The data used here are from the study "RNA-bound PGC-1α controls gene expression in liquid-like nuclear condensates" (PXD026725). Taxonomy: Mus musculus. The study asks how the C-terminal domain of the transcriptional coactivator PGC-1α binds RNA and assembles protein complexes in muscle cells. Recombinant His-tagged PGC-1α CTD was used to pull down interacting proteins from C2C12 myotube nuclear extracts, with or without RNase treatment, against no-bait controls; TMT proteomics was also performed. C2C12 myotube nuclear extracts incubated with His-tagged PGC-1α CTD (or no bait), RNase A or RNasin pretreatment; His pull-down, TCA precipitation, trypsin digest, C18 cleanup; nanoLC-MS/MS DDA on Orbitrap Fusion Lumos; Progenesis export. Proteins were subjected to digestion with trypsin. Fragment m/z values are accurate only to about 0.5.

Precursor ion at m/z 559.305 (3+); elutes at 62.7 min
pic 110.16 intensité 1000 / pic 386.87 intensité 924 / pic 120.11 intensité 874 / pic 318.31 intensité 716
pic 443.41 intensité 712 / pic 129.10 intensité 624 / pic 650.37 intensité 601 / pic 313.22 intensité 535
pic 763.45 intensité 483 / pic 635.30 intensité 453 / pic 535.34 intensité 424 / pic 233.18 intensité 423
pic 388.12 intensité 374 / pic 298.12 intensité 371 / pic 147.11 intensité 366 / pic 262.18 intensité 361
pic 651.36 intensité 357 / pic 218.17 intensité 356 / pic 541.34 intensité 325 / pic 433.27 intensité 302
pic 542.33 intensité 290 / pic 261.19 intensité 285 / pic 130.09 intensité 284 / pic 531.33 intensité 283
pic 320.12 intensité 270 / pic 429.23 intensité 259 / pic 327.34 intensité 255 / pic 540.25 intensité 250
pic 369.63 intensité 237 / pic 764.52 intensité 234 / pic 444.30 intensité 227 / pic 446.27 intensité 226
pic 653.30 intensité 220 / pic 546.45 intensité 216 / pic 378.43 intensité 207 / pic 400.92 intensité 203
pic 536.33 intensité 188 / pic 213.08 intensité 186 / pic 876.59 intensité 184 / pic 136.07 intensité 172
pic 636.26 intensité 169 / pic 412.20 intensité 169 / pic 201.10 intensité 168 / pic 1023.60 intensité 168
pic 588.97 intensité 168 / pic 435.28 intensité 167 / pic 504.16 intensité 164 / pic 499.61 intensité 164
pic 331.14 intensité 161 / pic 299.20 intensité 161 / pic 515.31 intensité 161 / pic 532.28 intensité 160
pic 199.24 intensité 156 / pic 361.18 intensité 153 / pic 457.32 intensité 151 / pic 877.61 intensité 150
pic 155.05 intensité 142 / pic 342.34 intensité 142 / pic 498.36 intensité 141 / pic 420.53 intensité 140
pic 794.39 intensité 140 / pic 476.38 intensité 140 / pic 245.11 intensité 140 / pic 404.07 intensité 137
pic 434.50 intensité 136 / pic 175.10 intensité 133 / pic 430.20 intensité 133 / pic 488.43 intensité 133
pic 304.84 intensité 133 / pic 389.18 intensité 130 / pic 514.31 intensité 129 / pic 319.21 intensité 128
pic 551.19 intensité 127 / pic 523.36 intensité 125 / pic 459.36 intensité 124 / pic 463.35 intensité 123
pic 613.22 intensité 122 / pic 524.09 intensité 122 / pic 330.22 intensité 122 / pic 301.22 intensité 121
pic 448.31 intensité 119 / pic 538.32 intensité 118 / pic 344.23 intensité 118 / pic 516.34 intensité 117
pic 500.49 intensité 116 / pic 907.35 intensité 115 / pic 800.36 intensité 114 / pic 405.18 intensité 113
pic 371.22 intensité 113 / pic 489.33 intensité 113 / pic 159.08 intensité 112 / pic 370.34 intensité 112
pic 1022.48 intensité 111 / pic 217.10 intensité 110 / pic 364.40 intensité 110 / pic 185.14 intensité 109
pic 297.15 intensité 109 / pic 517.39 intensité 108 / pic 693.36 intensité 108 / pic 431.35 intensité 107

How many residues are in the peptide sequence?
14 residues long.

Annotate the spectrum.
147.11  y1
218.17  y2
535.34  y5
650.37  y6
763.45  y7
876.59  y8
1023.60  y9
298.12  b2
412.20  b3
540.25  b4
653.30  b5
327.34  b5²⁺
800.36  b6
400.92  b6²⁺
457.32  b7²⁺
129.10  y1-H2O
201.10  y2-NH3
313.22  y3-H2O
371.22  y4-NH3
635.30  b5-H2O
110.16  immonium H
120.11  immonium F
536.33  y5 isotope
636.26  b5-H2O isotope
764.52  y7 isotope

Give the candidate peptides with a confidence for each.
  HC[Carbamidomethyl]NKLFLIDFGLAK 0.99

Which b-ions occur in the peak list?
b2, b3, b4, b5, b6 and b7.